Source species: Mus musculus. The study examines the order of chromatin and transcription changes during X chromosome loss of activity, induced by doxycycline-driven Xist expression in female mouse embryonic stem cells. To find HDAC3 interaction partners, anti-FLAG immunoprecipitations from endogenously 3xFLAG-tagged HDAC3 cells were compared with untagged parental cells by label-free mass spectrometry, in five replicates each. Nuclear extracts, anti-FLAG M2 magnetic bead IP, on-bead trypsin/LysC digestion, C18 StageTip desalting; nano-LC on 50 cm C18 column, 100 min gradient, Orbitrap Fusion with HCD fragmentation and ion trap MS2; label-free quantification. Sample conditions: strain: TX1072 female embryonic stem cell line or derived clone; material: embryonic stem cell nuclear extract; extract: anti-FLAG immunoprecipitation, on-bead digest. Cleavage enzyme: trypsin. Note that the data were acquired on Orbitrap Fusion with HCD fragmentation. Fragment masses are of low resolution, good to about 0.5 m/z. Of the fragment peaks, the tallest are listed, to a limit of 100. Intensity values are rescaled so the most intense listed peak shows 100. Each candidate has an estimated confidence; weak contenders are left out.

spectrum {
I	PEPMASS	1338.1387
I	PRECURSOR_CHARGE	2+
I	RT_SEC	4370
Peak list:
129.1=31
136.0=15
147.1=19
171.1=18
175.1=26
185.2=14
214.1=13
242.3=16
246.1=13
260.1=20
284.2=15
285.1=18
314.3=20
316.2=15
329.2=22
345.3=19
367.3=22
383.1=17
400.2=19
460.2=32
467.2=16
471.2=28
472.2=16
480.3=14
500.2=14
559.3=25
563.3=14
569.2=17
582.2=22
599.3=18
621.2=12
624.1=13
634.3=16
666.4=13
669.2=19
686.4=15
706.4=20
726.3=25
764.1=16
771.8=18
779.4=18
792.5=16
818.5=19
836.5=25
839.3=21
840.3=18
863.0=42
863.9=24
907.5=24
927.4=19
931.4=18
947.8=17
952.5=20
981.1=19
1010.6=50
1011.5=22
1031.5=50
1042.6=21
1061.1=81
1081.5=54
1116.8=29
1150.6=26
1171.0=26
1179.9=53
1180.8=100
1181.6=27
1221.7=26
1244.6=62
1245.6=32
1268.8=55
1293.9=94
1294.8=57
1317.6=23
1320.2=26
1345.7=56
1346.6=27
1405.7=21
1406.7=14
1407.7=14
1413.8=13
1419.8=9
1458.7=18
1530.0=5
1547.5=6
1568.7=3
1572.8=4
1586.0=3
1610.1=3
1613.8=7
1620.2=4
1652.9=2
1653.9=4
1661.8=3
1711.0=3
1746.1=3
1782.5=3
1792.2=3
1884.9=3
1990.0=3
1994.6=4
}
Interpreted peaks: y1+ +K = 147.1; y2+ +V = 246.1; y3+ +V = 345.3; y4+ +D = 460.2; y5+ +V = 559.3; y7+ +GY = 779.4; y8+ +G = 836.5; y9+ +A = 907.5; y10+ +C = 1010.6; y11+ +A = 1081.5; y12+ +Y = 1244.6; y13+ +T = 1345.7; y14+ +L = 1458.7; y15+ +A = 1530.0; y20+ = 1990.0; b4+ = 400.2; b5+ +A = 471.2; b6+ +Q = 599.3; b7+ +S = 686.4; b10+ +STG = 931.4; y1-H2O+ = 129.1; y8-H2O+ = 818.5; y16-NH3+ = 1613.8; y19-H2O+ = 1884.9; b4-NH3+ = 383.1; b6-NH3+ = 582.2; b7-NH3+ = 669.2; Imm-Y = 136.0; y10+ M+1 = 1011.5; y12+ M+1 = 1245.6; y13+ M+1 = 1346.6
Interpretation: ADVNAQSSTGNTALTYACAGGYVDVVK
Estimated confidence: 99%
Formula: C113H179N31O42S
Mass error: +3.1 ppm
Backbone bonds with an ion: 19 of 26
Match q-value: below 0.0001
Source protein: Ankyrin repeat domain-containing protein 17 (Ankrd17, Q99NH0)
Location: 321-347
Taxon: Mus musculus
Precursor neutral mass: 2674.263 Da